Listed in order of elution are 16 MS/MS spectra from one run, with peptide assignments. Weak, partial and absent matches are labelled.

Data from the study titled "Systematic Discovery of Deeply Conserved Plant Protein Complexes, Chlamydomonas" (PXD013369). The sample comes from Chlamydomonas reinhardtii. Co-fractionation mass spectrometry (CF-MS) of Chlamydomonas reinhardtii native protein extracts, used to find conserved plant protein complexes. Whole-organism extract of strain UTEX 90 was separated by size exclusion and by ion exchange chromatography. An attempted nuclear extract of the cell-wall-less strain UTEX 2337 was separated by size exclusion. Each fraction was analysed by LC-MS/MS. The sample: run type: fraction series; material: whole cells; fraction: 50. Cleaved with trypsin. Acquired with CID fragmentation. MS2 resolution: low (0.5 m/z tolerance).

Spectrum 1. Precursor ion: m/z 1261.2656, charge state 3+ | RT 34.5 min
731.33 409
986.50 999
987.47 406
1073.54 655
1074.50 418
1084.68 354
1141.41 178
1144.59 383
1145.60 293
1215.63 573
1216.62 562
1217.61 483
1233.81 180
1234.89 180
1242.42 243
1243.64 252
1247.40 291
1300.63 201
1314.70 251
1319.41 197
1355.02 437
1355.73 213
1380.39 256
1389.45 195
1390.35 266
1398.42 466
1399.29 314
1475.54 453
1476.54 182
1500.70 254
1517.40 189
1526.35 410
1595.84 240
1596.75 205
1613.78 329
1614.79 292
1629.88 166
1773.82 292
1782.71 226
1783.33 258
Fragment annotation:
986.50,y(10)+
1073.54,y(11)+
1144.59,y(12)+
1215.63,y(13)+
1314.70,y(14)+
1500.70,y(16)+
1629.88,y(17)+
1084.68,y(22)++
1475.54,y(30)++
1300.63,b(12)+
1613.78,b(15)+
1141.41,b(21)++
1319.41,b(25)++
1355.02,b(26)++
1398.42,b(27)++
1782.71,b(35)++
1595.84,b(15)-H2O+
1389.45,b(27)-H2O++
731.33,y(7)+ or b(6)+
987.47,y(10)+ isotope
1074.50,y(11)+ isotope
1145.60,y(12)+ isotope
1614.79,b(15)+ isotope
Proposed sequence: EKKDETTPAQGDNAQPAQLEEGEVAASPSAPSVDDAK selected as M+1
Assignment confidence: 80%
Precursor neutral mass: 3780.775 Da (M+1 peak)

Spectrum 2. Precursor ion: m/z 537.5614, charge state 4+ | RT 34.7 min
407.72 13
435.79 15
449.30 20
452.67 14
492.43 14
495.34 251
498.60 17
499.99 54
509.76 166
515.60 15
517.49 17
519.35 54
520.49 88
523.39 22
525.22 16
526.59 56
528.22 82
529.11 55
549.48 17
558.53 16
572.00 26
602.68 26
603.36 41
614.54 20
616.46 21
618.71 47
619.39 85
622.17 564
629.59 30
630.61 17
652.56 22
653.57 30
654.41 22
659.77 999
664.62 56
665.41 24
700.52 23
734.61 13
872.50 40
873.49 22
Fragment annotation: none made
Proposed sequence: unknown
Precursor neutral mass: 2146.216 Da

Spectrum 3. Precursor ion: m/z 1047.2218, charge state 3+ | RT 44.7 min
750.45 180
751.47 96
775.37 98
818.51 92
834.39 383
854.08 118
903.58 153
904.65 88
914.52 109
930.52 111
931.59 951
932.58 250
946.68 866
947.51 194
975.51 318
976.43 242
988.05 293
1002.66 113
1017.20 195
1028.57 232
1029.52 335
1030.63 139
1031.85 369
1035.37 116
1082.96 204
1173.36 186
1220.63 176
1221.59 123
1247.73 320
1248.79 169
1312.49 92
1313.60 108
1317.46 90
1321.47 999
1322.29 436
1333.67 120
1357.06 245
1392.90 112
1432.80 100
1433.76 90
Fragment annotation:
975.51,y(9)+
1220.63,y(11)+
1333.67,y(12)+
1432.80,y(13)+
946.68,y(17)++
1173.36,y(22)++
1321.47,y(25)++
1357.06,y(26)++
1247.73,b(15)+
854.08,b(19)++
903.58,b(20)++
1017.20,b(22)++
1082.96,b(23)++
976.43,y(9)+ isotope
1221.59,y(11)+ isotope
1248.79,b(15)+ isotope
1433.76,y(13)+ isotope
Proposed sequence: AAAAAAAPAKPAATLPPHQVLNMPSLSPTMSR selected as M+1
Assignment confidence: 80%
Could also be: AAAAAAAPAKPAATLPPHQVLN(deam)MPSLSPTMSR, 10%
Taxon: Chlamydomonas reinhardtii | Precursor neutral mass: 3138.644 Da (M+1 peak)

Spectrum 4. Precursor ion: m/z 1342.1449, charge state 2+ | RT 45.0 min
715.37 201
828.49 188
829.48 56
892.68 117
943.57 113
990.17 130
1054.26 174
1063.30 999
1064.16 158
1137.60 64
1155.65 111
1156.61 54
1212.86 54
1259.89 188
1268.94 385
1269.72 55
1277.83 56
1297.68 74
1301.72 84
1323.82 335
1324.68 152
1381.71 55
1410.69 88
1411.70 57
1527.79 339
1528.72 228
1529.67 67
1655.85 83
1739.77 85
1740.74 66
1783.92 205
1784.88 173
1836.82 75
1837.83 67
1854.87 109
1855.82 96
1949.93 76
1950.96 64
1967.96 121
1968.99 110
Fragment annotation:
715.37,y(7)+
828.49,y(8)+
943.57,y(9)+
1301.72,y(12)+
1527.79,y(14)+
1655.85,y(15)+
1783.92,y(16)+
892.68,y(16)++
1063.30,y(19)++
1212.86,y(22)++
1155.65,b(10)+
1381.71,b(12)+
1739.77,b(15)+
1854.87,b(16)+
1967.96,b(17)+
1268.94,b(23)++
1054.26,y(19)-H2O++
1137.60,b(10)-H2O+
1836.82,b(16)-H2O+
1949.93,b(17)-H2O+
1410.69,a(13)+
829.48,y(8)+ isotope
1156.61,b(10)+ isotope
1528.72,y(14)+ isotope
1740.74,b(15)+ isotope
1784.88,y(16)+ isotope
1855.82,b(16)+ isotope
1968.99,b(17)+ isotope
Proposed sequence: EEIADPEDKKPEGWDDIPATIADK selected as M+1
Assignment confidence: 90%
Calculated monoisotopic mass: 2681.2708 Da | Taxon: Chlamydomonas reinhardtii | Precursor neutral mass: 2682.275 Da (M+1 peak)

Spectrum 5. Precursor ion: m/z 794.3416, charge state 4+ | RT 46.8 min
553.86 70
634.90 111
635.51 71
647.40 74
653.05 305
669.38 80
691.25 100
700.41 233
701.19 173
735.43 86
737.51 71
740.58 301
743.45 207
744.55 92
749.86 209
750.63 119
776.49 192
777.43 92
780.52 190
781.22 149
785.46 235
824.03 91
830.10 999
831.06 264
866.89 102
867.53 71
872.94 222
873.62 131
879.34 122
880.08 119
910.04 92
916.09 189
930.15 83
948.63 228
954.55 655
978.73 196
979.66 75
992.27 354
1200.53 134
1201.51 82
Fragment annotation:
634.90,y(12)++
749.86,y(14)++
830.10,y(15)++
553.86,y(15)+++
930.15,y(17)++
978.73,y(18)++
653.05,y(18)+++
872.94,y(23)+++
954.55,y(25)+++
669.38,b(6)-H2O+
1200.53,b(10)-H2O+
Proposed sequence: EAIDEEMERDPTVC(cam)VMGEDVGHYGGSYK selected as M+1
Assignment confidence: 90%
Calculated monoisotopic mass: 3172.3424 Da | Taxon: Chlamydomonas reinhardtii | Precursor neutral mass: 3173.337 Da (M+1 peak)

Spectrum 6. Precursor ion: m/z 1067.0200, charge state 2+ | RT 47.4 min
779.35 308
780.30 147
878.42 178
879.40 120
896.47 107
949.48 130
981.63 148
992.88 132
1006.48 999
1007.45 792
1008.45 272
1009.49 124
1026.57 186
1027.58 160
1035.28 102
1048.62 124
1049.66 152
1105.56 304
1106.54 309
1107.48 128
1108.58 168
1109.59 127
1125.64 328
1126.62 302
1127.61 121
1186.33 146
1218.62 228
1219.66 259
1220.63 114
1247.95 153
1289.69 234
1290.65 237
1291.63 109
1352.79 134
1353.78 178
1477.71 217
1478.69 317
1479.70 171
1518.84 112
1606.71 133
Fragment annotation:
779.35,y(6)+
878.42,y(7)+
949.48,y(8)+
1006.48,y(9)+
1105.56,y(10)+
1218.62,y(11)+
1289.69,y(12)+
1477.71,y(14)+
1026.57,b(10)+
1125.64,b(11)+
1352.79,b(14)+
896.47,b(9)-NH3+
1108.58,b(11)-NH3+
780.30,y(6)+ isotope
879.40,y(7)+ isotope
1007.45,y(9)+ isotope
1109.59,b(11)-NH3+ isotope
1290.65,y(12)+ isotope
Proposed sequence: VAQNLQGMALVGAVDC(cam)NDQK selected as M+2
Assignment confidence: 85%
Calculated monoisotopic mass: 2130.0198 Da | Taxon: Chlamydomonas reinhardtii | Precursor neutral mass: 2132.025 Da (M+2 peak)

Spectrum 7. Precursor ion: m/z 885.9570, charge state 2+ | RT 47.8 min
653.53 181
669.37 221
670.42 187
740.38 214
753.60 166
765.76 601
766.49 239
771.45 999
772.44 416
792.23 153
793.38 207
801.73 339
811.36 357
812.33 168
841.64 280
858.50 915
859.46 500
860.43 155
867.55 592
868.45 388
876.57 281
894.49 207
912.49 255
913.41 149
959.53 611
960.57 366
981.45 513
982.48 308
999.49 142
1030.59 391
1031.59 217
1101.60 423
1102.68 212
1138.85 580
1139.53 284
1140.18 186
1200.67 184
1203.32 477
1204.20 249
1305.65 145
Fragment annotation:
771.45,y(7)+
858.50,y(8)+
959.53,y(9)+
1030.59,y(10)+
1101.60,y(11)+
1200.67,y(12)+
669.37,b(6)+
740.38,b(7)+
811.36,b(8)+
912.49,b(9)+
999.49,b(10)+
793.38,b(8)-H2O+
894.49,b(9)-H2O+
981.45,b(10)-H2O+
876.57,prec-H2O++
772.44,y(7)+ isotope
812.33,b(8)+ isotope
859.46,y(8)+ isotope
913.41,b(9)+ isotope
960.57,y(9)+ isotope
982.48,b(10)-H2O+ isotope
1031.59,y(10)+ isotope
1102.68,y(11)+ isotope
Proposed sequence: AYTAYVAATSPDLTGIR selected as M+1
Assignment confidence: 90%
Calculated monoisotopic mass: 1768.8996 Da | Taxon: Chlamydomonas reinhardtii | Precursor neutral mass: 1769.899 Da (M+1 peak)

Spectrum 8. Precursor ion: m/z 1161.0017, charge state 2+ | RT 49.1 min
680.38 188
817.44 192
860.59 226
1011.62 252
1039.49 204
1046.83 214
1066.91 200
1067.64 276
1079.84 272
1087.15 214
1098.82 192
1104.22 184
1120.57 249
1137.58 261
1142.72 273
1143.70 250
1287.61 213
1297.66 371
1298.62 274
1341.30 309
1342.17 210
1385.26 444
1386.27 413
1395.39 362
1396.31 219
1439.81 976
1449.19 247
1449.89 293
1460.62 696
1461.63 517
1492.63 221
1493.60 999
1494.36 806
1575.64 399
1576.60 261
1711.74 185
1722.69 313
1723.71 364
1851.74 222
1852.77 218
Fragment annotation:
680.38,y(6)+
817.44,y(7)+
1137.58,y(9)+
1297.66,y(10)+
1460.62,y(11)+
1575.64,y(12)+
1722.69,y(13)+
1851.74,y(14)+
1011.62,y(16)++
1104.22,y(18)++
860.59,b(8)+
1711.74,b(14)+
1120.57,y(9)-NH3+
1298.62,y(10)+ isotope
1461.63,y(11)+ isotope
1576.60,y(12)+ isotope
1723.71,y(13)+ isotope
1852.77,y(14)+ isotope
Proposed sequence: IGQGIEFDYC(cam)C(cam)C(cam)HASFSLR selected as M+1
Assignment confidence: 99%
Calculated monoisotopic mass: 2318.9871 Da | Taxon: Chlamydomonas reinhardtii | Precursor neutral mass: 2319.989 Da (M+1 peak)

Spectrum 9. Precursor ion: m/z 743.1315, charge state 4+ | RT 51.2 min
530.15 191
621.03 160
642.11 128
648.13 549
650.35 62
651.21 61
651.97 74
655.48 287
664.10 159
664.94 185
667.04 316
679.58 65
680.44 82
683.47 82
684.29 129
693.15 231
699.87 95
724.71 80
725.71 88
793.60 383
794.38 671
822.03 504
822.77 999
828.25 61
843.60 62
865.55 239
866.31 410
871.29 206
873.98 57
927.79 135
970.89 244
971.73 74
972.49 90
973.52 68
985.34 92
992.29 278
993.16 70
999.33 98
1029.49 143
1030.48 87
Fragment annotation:
679.58,y(12)++
793.60,y(14)++
822.03,y(15)++
865.55,y(16)++
970.89,y(18)++
999.33,y(19)++
843.60,b(8)+
972.49,b(9)+
1029.49,b(10)+
664.10,b(13)++
683.47,b(14)-H2O++
973.52,b(9)+ isotope
1030.48,b(10)+ isotope
Proposed sequence: AAHDFSLTEGPLSGPMGPLPHTLEPQLR selected as M+1
Assignment confidence: 90%
Calculated monoisotopic mass: 2967.4913 Da | Taxon: Chlamydomonas reinhardtii | Precursor neutral mass: 2968.497 Da (M+1 peak)

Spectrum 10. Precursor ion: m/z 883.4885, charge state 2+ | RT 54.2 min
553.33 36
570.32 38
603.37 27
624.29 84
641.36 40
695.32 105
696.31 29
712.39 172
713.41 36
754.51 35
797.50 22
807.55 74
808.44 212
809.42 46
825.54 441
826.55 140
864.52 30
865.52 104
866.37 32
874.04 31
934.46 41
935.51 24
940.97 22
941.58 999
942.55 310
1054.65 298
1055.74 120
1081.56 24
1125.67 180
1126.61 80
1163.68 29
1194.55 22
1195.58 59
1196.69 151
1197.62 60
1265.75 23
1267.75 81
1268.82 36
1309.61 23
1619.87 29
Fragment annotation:
603.37,y(5)+
941.58,y(8)+
1054.65,y(9)+
1125.67,y(10)+
1196.69,y(11)+
1267.75,y(12)+
570.32,b(6)+
641.36,b(7)+
712.39,b(8)+
825.54,b(9)+
1163.68,b(12)+
1619.87,b(16)+
553.33,b(6)-NH3+
624.29,b(7)-NH3+
695.32,b(8)-NH3+
807.55,b(9)-H2O+
808.44,b(9)-NH3+
797.50,a(9)+
696.31,b(8)-NH3+ isotope
713.41,b(8)+ isotope
809.42,b(9)-NH3+ isotope
942.55,y(8)+ isotope
1055.74,y(9)+ isotope
1126.61,y(10)+ isotope
1197.62,y(11)+ isotope
1268.82,y(12)+ isotope
Proposed sequence: AANLEAAALPQIDDIIK
Assignment confidence: 90%
Calculated monoisotopic mass: 1764.9622 Da | Error: +0.2 ppm | Taxon: Chlamydomonas reinhardtii | Precursor neutral mass: 1764.962 Da

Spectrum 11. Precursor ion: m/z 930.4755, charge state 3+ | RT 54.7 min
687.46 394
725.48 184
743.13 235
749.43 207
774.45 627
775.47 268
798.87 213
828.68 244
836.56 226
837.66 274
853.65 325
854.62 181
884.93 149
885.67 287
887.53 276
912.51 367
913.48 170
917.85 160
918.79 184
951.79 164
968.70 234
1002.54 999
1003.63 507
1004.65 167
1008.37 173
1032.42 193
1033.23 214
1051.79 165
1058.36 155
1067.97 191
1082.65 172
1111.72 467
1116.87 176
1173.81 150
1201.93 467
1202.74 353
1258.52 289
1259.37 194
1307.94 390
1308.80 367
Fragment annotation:
687.46,y(6)+
774.45,y(7)+
887.53,y(8)+
1002.54,y(9)+
968.70,y(17)++
1032.42,y(19)++
725.48,b(7)+
1082.65,b(11)+
837.66,b(16)++
951.79,b(18)++
1008.37,b(19)++
1051.79,b(20)++
1201.93,b(23)++
1307.94,b(25)++
828.68,b(16)-H2O++
853.65,b(9)+ or y(15)++
775.47,y(7)+ isotope
1003.63,y(9)+ isotope
Proposed sequence: IAAIENLGATQNQFDSIDLSDNAIVR selected as M+1
Assignment confidence: 80%
Could also be: IAAIENLGATQN(deam)QFDSIDLSDNAIVR, 5%
Taxon: Chlamydomonas reinhardtii | Precursor neutral mass: 2788.405 Da (M+1 peak)

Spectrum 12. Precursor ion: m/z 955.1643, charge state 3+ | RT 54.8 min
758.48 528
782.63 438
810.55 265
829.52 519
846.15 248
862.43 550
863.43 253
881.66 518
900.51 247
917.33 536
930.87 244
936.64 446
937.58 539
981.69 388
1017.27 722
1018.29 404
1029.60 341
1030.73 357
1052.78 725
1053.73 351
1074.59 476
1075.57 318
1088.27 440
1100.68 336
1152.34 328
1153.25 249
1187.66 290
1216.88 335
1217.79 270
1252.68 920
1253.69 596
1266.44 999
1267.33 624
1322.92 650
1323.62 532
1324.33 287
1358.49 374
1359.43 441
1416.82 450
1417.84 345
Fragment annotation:
758.48,y(7)+
829.52,y(8)+
900.51,y(9)+
1029.60,y(10)+
1100.68,y(11)+
810.55,b(17)++
846.15,b(18)++
881.66,b(19)++
917.33,b(20)++
981.69,b(21)++
1017.27,b(22)++
1052.78,b(23)++
1088.27,b(24)++
1152.34,b(25)++
1216.88,b(26)++
1266.44,b(27)++
1322.92,b(28)++
1358.49,b(29)++
Proposed sequence: GRPITPEQAAEANAAAAAAAEAAAQEVLAK selected as M+2
Assignment confidence: 85%
Calculated monoisotopic mass: 2860.4679 Da | Taxon: Chlamydomonas reinhardtii | Precursor neutral mass: 2862.471 Da (M+2 peak)

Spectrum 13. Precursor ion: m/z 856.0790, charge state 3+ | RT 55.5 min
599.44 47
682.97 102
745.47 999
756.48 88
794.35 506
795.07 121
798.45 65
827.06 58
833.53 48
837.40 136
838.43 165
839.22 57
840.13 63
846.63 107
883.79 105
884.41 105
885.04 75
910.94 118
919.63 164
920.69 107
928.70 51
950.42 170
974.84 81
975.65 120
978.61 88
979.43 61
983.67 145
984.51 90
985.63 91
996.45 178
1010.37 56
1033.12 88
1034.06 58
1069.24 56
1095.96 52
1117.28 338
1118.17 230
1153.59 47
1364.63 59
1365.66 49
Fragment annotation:
1364.63,y(11)+
682.97,y(11)++
756.48,y(12)++
883.79,y(15)++
919.63,y(16)++
983.67,y(17)++
1033.12,y(18)++
1117.28,y(20)++
745.47,y(20)+++
794.35,y(21)+++
599.44,b(6)+
798.45,b(8)+
1365.66,y(11)+ isotope
Proposed sequence: IAFPAVQAAPSFPDC(cam)FPHMFGTR selected as M+2
Assignment confidence: 90%
Calculated monoisotopic mass: 2563.2141 Da | Taxon: Chlamydomonas reinhardtii | Precursor neutral mass: 2565.215 Da (M+2 peak)

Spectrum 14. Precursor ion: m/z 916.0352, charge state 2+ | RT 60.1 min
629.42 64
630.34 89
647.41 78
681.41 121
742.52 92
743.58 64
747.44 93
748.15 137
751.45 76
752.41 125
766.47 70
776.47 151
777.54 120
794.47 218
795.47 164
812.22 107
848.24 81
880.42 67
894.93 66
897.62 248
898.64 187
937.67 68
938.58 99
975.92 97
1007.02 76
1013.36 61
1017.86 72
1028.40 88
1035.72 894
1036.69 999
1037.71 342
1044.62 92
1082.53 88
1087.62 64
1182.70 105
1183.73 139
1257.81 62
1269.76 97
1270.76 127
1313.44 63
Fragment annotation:
742.52,y(6)+
938.58,y(8)+
1035.72,y(9)+
1269.76,y(11)+
647.41,b(6)+
794.47,b(7)+
1087.62,b(10)+
630.34,b(6)-NH3+
776.47,b(7)-H2O+
766.47,a(7)+
1182.70,y(10)+ or b(11)-H2O+
Proposed sequence: GILFESFPPVLQLQLK selected as M+2
Assignment confidence: 90%
Calculated monoisotopic mass: 1828.0499 Da | Taxon: Chlamydomonas reinhardtii | Precursor neutral mass: 1830.056 Da (M+2 peak)

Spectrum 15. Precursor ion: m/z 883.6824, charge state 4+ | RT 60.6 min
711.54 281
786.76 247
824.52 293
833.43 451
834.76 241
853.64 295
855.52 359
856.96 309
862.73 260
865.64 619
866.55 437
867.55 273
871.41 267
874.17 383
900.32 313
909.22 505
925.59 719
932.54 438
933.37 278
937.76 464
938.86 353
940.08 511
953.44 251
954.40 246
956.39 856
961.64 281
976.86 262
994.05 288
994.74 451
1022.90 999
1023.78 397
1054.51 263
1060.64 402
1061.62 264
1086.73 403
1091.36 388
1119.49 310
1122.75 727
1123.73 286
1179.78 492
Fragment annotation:
833.43,y(7)+
932.54,y(8)+
1060.64,y(9)+
909.22,b(16)++
1022.90,b(18)++
1122.75,b(20)++
786.76,b(21)+++
933.37,y(8)+ isotope
1061.62,y(9)+ isotope
Proposed sequence: DKEEIFEVGDEGMSLHDLAQLLQVDESDIVR selected as M+2
Assignment confidence: 90%
Calculated monoisotopic mass: 3528.6930 Da | Taxon: Chlamydomonas reinhardtii | Precursor neutral mass: 3530.700 Da (M+2 peak)

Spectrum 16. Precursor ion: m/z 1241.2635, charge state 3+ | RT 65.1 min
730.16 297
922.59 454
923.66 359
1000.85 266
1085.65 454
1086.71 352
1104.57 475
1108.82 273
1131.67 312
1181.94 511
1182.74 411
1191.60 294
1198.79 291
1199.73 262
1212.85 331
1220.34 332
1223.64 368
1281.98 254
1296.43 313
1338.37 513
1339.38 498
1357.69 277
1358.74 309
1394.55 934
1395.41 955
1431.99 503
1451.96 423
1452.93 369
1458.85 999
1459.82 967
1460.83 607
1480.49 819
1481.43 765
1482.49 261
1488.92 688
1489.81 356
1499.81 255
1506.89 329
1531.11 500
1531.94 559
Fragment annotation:
922.59,y(8)+
1085.65,y(9)+
1198.79,y(10)+
1458.85,y(12)+
730.16,y(12)++
1181.94,y(19)++
1338.37,y(22)++
1357.69,b(11)+
1086.71,y(9)+ isotope
1199.73,y(10)+ isotope
1459.82,y(12)+ isotope
Proposed sequence: ITTEWLNWNAQFFDYSDEPYLYYLADILSK selected as M+3
Assignment confidence: 55%
Precursor neutral mass: 3720.769 Da (M+3 peak)